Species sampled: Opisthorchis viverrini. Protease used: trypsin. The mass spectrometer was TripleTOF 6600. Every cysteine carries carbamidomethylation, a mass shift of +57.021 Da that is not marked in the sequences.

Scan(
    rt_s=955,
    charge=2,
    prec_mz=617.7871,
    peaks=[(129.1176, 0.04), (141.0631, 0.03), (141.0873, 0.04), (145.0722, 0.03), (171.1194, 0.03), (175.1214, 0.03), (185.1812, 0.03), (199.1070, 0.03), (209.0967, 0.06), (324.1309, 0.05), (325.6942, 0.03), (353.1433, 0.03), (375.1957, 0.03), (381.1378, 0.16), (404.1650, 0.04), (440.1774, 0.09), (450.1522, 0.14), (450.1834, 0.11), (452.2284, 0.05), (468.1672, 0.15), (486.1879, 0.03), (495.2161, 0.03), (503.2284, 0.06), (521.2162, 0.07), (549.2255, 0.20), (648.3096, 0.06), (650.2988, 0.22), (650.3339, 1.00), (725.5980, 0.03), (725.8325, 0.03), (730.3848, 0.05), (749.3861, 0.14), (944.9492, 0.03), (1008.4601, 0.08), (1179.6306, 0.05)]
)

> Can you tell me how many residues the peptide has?
11 residues in total.

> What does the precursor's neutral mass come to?
By the relation M = (m/z − 1.00728) × 2, M is 1233.560 Da.

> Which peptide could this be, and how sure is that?
EPDGSVPTNYR
ID confidence: 0.99

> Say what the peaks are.
y1 = 175.1214 | a2 = 199.1070 | b2-H2O = 209.0967 | y6++ = 375.1957 | b4-H2O = 381.1378 | y3 = 452.2284 | b5-H2O = 468.1672 | b5 = 486.1879 | y5 = 650.3339 | y6 = 749.3861 | y9 = 1008.4601